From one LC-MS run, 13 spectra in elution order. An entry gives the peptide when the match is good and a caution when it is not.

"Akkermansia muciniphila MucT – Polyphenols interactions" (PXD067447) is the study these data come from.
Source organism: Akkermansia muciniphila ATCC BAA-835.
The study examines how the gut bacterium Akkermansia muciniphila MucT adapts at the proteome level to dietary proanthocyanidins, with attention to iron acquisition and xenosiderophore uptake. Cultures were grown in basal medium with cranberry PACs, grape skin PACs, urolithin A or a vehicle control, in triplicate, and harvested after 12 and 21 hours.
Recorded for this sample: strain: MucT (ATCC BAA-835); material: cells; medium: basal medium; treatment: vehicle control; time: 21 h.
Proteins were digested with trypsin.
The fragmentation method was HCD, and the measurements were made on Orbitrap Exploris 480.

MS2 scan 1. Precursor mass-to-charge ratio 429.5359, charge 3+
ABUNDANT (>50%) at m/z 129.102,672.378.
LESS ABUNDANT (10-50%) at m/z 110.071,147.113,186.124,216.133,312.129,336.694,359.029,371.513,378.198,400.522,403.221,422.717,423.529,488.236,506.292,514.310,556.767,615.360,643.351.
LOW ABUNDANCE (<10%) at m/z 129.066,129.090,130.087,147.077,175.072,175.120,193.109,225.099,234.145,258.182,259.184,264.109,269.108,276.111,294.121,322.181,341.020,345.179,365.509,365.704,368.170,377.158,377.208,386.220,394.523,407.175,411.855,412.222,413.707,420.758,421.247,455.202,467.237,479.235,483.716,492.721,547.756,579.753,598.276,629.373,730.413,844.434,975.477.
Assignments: none
Candidate peptides: no confident match
Measured neutral mass: 1285.586 Da

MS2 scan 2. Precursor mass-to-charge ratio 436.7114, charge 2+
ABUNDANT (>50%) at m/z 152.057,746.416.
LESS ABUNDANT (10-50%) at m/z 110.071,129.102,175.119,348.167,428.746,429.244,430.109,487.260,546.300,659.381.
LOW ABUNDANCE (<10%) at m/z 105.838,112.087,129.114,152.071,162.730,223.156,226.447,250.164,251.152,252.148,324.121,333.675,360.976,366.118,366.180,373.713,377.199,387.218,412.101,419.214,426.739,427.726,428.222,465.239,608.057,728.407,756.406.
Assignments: none
Candidate peptides: no confident match
Measured neutral mass: 871.408 Da

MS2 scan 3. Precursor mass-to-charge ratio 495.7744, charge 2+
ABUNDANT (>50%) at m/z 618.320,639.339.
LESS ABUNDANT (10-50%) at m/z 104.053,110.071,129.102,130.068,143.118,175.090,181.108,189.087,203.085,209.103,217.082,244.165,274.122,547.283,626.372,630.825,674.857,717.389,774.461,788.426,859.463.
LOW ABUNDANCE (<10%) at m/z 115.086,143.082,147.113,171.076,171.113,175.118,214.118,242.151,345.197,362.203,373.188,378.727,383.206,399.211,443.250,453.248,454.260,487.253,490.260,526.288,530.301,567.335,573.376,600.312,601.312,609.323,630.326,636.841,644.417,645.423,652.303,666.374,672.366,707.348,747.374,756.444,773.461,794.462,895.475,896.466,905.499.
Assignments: none
Candidate peptides: none found
Measured neutral mass: 989.534 Da

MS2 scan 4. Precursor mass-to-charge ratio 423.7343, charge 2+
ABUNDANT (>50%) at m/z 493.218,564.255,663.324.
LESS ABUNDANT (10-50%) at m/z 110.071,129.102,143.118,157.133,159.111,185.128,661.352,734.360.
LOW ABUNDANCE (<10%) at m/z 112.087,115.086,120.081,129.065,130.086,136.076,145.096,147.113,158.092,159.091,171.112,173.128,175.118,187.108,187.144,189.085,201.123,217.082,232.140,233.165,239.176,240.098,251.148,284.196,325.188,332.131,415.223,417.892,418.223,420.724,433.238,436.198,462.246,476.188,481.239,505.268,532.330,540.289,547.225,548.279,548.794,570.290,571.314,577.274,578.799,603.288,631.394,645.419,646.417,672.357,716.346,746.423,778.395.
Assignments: none
Candidate peptides: no reliable match
Measured neutral mass: 845.454 Da

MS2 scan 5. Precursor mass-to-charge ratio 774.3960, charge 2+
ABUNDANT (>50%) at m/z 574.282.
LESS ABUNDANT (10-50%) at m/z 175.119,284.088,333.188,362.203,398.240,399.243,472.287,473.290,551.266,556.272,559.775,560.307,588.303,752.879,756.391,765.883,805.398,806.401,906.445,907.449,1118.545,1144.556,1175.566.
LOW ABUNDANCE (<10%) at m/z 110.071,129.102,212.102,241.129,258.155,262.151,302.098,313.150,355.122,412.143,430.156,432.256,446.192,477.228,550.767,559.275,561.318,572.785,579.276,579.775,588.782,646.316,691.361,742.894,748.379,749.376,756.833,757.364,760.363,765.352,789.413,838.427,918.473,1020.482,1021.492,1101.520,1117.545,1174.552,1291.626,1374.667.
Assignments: none
Candidate peptides: no peptide assigned
Measured neutral mass: 1546.777 Da
Some peaks fit a peptide that may have been co-isolated: EGDAGPNTGGMGAVASR (2+), giving 175.119 (y1+), 262.151 (y2+), 302.098 (b3+), 333.188 (y3+), 430.156 (b5+), 432.256 (y4+), 748.379 (y8+), 805.398 (y9+), 906.445 (y10+), 1020.482 (y11+), 1117.545 (y12+)

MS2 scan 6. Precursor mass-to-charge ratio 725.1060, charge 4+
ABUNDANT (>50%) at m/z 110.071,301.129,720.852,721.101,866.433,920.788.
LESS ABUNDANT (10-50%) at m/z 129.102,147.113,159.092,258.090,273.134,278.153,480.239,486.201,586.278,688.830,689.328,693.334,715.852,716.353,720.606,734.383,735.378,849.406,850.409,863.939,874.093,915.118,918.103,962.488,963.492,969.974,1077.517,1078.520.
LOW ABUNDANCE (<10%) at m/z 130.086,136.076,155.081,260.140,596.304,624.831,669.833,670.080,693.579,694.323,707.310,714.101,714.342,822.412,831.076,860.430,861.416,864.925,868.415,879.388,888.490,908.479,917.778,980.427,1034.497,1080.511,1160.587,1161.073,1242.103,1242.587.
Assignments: none
Candidate peptides: no reliable match
Measured neutral mass: 2896.395 Da

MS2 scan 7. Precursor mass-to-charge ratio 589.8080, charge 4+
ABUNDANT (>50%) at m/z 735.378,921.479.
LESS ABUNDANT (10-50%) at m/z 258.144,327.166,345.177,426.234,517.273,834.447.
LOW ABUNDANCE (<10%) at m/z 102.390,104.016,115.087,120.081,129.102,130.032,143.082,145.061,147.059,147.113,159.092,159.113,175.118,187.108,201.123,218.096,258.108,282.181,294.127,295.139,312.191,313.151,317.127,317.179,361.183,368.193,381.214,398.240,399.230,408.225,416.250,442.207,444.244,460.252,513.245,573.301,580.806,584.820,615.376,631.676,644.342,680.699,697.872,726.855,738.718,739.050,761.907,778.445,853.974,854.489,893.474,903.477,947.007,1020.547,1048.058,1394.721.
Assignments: none
Candidate peptides: unidentified
Measured neutral mass: 2355.203 Da

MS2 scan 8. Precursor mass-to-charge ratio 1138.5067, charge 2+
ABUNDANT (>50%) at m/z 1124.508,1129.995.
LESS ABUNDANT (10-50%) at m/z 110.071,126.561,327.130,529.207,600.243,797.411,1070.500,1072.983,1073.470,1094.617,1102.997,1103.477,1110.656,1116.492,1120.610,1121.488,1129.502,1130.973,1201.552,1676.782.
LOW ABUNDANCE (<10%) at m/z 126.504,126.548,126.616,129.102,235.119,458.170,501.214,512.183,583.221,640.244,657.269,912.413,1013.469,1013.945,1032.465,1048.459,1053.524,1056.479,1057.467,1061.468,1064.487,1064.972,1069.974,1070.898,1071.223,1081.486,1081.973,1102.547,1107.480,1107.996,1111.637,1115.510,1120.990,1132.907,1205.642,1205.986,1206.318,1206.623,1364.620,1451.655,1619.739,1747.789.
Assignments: none
Candidate peptides: not identified
Measured neutral mass: 2274.999 Da

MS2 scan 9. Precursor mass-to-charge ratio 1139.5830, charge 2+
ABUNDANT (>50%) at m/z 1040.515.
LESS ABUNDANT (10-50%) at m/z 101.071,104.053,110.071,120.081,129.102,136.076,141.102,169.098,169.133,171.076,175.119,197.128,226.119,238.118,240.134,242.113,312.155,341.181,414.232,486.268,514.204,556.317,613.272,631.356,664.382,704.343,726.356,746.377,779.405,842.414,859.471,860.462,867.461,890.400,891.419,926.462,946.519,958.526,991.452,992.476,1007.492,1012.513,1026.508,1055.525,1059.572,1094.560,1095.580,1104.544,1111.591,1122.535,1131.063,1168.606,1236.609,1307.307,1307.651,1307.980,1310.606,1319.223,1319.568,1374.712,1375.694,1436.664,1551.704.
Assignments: none
Candidate peptides: no reliable match
Measured neutral mass: 2277.151 Da

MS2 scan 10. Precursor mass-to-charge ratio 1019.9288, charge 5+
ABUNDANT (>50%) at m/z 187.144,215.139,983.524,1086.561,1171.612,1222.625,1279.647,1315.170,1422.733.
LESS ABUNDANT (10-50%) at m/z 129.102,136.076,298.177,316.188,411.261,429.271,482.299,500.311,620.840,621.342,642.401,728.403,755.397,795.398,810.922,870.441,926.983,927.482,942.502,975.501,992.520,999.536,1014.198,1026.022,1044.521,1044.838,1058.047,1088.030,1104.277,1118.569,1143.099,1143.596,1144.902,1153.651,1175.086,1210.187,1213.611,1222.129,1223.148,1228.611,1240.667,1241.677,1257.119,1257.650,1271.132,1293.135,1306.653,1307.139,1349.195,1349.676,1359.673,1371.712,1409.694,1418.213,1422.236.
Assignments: none
Candidate peptides: no peptide assigned
Measured neutral mass: 5094.608 Da

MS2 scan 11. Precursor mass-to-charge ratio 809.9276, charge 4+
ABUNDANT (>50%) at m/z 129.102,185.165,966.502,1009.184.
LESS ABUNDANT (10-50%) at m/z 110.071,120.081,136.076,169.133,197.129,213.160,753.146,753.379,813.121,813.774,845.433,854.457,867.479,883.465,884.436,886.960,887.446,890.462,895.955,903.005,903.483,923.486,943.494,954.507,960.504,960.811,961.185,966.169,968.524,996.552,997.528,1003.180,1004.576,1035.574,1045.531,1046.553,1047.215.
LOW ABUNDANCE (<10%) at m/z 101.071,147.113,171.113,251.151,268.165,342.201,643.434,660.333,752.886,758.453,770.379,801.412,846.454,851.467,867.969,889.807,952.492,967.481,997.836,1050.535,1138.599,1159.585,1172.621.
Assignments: none
Candidate peptides: unidentified
Measured neutral mass: 3235.681 Da

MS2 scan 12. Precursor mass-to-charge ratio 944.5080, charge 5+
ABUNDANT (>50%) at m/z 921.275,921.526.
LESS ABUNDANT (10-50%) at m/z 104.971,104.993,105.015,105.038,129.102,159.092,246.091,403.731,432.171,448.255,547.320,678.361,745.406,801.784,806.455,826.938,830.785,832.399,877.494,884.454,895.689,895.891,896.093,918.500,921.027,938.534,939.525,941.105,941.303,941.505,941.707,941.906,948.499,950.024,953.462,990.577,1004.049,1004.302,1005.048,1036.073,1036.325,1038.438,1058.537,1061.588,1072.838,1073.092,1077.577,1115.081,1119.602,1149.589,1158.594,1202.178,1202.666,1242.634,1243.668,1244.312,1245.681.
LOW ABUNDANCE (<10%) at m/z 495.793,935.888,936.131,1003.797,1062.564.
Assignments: none
Candidate peptides: none found
Measured neutral mass: 4717.504 Da

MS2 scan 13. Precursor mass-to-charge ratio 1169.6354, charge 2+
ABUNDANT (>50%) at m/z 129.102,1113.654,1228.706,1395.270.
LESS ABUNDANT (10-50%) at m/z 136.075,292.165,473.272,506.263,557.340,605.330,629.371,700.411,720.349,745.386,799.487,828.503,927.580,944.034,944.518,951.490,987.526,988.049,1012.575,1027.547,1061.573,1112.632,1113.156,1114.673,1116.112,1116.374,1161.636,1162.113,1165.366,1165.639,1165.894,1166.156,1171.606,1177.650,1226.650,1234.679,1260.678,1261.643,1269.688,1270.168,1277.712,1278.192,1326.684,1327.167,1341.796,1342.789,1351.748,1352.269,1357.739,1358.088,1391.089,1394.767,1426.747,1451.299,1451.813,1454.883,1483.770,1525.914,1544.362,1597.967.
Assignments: none
Candidate peptides: no peptide assigned
Measured neutral mass: 2337.256 Da